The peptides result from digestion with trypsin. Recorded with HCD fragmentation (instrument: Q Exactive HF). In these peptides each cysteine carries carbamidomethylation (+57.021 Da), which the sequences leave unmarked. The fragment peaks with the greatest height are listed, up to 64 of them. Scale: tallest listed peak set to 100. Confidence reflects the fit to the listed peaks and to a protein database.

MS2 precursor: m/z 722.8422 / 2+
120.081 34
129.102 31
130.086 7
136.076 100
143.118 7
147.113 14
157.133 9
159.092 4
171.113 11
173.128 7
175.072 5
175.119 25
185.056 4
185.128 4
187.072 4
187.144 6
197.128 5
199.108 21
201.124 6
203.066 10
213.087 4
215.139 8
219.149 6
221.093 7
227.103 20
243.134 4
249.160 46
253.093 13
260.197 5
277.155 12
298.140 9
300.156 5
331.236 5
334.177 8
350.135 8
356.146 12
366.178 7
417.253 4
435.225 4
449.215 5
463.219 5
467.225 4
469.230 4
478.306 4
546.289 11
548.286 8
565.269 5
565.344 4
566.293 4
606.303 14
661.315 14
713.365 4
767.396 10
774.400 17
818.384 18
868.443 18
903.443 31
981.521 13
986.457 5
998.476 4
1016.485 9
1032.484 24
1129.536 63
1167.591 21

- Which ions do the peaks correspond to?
  1129.536 y9, 903.443 y7, 175.119 y1, 1032.484 y8, 774.400 y6, 661.315 y5, 356.146 internal PEE, 546.289 y4, 203.066 b2, 298.140 b3-H2O, 175.072 a2, 565.269 y9 2+, 185.056 b2-H2O, 469.230 internal LPEE

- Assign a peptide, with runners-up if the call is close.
  DSLPEELDEIER, 99%

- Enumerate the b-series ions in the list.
  b2.